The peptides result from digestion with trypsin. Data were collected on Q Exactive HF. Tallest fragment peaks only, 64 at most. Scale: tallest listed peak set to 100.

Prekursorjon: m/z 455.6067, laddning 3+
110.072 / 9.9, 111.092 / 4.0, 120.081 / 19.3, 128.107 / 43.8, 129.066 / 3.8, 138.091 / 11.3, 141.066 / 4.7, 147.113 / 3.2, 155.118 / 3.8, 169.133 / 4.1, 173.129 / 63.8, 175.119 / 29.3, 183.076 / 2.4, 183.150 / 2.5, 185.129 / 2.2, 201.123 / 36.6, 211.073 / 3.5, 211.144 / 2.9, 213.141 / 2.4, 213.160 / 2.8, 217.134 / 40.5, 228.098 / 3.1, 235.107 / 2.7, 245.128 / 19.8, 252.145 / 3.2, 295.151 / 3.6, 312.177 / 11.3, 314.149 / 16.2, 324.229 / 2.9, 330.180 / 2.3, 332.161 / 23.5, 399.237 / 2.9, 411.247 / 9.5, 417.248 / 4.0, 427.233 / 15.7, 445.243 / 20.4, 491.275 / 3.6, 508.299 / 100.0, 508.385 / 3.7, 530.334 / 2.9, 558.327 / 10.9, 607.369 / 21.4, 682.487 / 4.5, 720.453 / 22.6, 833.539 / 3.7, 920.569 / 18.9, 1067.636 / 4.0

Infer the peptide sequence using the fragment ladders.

The precursor sits at m/z 455.6067 with charge 3+, so the neutral mass is 1363.798 Da.

y ions in order from the C-terminus, measured from water plus a proton (19.018):
y1 175.119: +156.101 = R
y2 312.177: +137.058 = H
y3 411.247: +99.070 = V
y4 508.299: +97.052 = P
y5 607.369: +99.070 = V
y6 720.453: +113.084 = L/I
y7 833.539: +113.086 = L/I
y8 920.569: +87.030 = S
y9 1067.636: +147.067 = F
Subtracting the last y ion from MH+: 297.17 = an unassigned stretch

The b series is read from the N-terminus and starts from a proton (1.007):
b2 201.123: +200.116 = maybe L/I + S, or T + V; order not shown
b4 445.243: +244.120 = maybe F + P, or L/I + M; order not shown

From b 201.123, y 1067.636 and the neutral mass: 97.05 = P

What the steps support is <200.116>PFSLLVPVHR; they leave the rest open. L = Leu or Ile.

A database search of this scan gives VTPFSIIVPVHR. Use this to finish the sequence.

200.116 = VT (calculated 200.116)
Calculated mass 1363.798 Da; observed 1363.798 Da.

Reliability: 0.99
Matched peaks: [(110.072, "Imm-H"), (120.081, "Imm-F"), (173.129, "a2"), (175.119, "y1"), (201.123, "b2"), (213.160, "int IV"), (217.134, "int PF-CO"), (235.107, "int FS"), (245.128, "int PF"), (295.151, "y2-NH3"), (312.177, "y2"), (314.149, "int PFS-H2O"), (332.161, "int PFS"), (411.247, "y3"), (417.248, "a4"), (427.233, "b4-H2O"), (445.243, "b4"), (491.275, "y4-NH3"), (508.299, "y4"), (558.327, "int PFSII"), (607.369, "y5"), (720.453, "y6"), (833.539, "y7"), (920.569, "y8"), (1067.636, "y9")]